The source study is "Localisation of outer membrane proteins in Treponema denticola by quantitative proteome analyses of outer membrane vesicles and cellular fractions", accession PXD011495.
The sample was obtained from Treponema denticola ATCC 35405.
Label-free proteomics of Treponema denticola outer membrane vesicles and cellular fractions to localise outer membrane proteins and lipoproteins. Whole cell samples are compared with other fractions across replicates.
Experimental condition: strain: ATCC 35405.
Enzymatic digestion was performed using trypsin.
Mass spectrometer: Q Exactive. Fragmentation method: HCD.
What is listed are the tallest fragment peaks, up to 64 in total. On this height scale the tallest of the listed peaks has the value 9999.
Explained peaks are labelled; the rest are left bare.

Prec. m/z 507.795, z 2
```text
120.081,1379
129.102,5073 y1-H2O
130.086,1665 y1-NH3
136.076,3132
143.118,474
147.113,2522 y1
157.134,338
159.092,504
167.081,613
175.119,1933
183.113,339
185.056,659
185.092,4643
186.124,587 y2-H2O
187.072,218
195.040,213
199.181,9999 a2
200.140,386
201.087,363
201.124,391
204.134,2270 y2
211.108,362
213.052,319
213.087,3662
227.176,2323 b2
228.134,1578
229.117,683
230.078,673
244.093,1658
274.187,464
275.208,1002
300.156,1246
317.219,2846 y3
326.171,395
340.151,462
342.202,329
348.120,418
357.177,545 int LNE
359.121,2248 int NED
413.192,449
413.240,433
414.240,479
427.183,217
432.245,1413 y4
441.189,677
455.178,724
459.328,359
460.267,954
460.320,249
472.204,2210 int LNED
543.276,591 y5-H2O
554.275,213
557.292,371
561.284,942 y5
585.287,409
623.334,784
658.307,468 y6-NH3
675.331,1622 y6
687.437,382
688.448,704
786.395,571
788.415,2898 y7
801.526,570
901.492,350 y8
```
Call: LILNEDLGK, 0.99
Elemental formula: C45H79N11O15; Matched intensity: 52%; Bond coverage: 8 of 8; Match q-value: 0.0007; From protein: Uncharacterized protein (TDE_1489, Q73ML9); Protein positions: 49-57; Taxon: Treponema denticola; Neutral mass: 1013.575 Da; Order not shown by the fragments: none